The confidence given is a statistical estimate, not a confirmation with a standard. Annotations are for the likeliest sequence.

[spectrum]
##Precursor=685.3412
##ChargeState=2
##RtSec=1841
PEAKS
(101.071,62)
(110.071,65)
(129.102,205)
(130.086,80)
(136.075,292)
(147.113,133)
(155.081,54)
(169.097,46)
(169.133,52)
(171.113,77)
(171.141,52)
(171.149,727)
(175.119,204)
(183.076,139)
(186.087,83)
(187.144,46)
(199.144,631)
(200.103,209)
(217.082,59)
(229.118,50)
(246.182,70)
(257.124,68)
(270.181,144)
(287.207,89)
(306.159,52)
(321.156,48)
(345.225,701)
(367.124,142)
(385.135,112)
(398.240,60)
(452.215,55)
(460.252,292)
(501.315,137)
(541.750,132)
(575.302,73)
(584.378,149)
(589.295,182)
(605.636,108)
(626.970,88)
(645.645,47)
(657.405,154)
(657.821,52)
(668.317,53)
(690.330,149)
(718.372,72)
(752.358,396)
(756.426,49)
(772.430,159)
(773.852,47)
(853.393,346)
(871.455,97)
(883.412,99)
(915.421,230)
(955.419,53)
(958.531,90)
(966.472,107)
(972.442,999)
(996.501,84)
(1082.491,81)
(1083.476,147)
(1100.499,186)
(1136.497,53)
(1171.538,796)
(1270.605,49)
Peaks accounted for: 175.12 = y1 +R, 345.23 = y3 +GI, 460.25 = y4 +N(deam), 589.30 = y5 +E, 752.36 = y6 +Y, 915.42 = y7 +Y, 972.44 = y8 +G, 1100.50 = y9 +Q, 1171.54 = y10 +A, 1270.61 = y11 +V, 199.14 = b2 +VV, 270.18 = b3 +A, 398.24 = b4 +Q, 955.42 = y8-NH3, 1083.48 = y9-NH3, 541.75 = y9-H2O++, 171.15 = a2, 171.11 = internal VA, 186.09 = internal QG, 200.10 = internal AQ, 257.12 = internal AQG, 101.07 = immonium Q, 136.08 = immonium Y
Plausible peptides:
* VVAQGYYEN(deam)GIR [0.98]
Formula: C61H92N16O20; Theoretical neutral mass: 1368.6674 Da; Error: +0.3 ppm; Share of listed intensity explained: 64%; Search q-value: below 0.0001; Precursor neutral mass: 1368.668 Da

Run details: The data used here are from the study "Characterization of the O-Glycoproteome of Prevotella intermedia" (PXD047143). The sample is from Prevotella intermedia ATCC 25611 = DSM 20706. Sample details: strain: ATCC 25611. enzyme=trypsin. What were the spectra measured on? Orbitrap Fusion Lumos.